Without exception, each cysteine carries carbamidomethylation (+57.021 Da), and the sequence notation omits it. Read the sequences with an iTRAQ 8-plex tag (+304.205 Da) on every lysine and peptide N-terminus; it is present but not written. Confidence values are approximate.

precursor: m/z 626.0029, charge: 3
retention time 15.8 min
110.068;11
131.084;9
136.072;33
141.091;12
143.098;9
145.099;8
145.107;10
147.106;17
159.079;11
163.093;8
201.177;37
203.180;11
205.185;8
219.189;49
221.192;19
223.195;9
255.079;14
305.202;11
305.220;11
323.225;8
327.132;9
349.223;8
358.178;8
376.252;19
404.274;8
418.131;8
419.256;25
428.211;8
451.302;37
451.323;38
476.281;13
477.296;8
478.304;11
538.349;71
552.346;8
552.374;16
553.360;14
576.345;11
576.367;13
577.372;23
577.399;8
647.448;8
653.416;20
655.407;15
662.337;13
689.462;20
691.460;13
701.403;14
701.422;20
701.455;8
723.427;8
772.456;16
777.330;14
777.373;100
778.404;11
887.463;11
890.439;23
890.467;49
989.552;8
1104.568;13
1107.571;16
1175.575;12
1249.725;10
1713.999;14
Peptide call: NGGEDLVDAYSK (very high, 99%)
Formula: C67[13C]14H130N20[15N]2O28 | Monoisotopic mass: 1874.9835 Da | Intensity explained: 32% | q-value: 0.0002 | Species: Arachis hypogaea | Residues whose order the peaks leave open: G3-E4
Interpreted peaks: 451.323 (y1+) | 538.349 (y2+) | 701.422 (y3+) | 772.456 (y4+) | 887.463 (y5+) | 419.256 (b1+) | 476.281 (b2+) | 662.337 (b4+) | 777.373 (b5+) | 890.439 (b6+) | 1104.568 (b8+) | 1175.575 (b9+)

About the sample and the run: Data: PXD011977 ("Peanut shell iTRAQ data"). Sample from Arachis hypogaea. Recorded for this sample: run type: fraction series; material: shell; extract: high-pH reversed-phase peptide fraction; itraq channels: mixed treatment conditions. The digestion used trypsin. Instrument used: TripleTOF 5600.